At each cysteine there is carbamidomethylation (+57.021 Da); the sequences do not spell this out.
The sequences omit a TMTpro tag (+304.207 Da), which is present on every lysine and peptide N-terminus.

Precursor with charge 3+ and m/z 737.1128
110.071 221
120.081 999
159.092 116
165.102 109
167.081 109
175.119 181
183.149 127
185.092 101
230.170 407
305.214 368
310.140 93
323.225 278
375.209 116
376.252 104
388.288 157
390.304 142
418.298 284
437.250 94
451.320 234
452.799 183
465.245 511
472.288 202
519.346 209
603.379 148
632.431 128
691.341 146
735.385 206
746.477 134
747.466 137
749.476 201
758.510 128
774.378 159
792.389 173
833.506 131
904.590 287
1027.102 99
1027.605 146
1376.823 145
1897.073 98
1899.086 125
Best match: LTLNSPIFDKPLSR [very high, 99%]
PTMs: only the fixed ones | Chemical formula: C89[13C]14H171N21[15N]4O27 | Calculated monoisotopic mass: 2208.3127 Da | Precursor error: +1.7 ppm | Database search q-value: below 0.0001 | Source protein: Cyclin-dependent kinase 16 (CDK16, Q00536) | Location: 134-147
Fragment annotation: 120.08 (immonium F), 305.21 (tag ion), 904.59 (y5), 418.30 (b1), 519.35 (b2), 472.29 (y4), 452.80 (y5²⁺), 175.12 (y1), 1376.82 (y9), 390.30 (a1), 746.48 (b4), 833.51 (b5), 632.43 (b3)

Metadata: Material from Homo sapiens was analysed. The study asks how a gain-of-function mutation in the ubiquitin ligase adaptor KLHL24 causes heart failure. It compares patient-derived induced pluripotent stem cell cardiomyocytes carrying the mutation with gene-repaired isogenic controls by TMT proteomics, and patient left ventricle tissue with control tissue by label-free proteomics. The digest was prepared with trypsin. Acquisition: HCD on Orbitrap Exploris 480.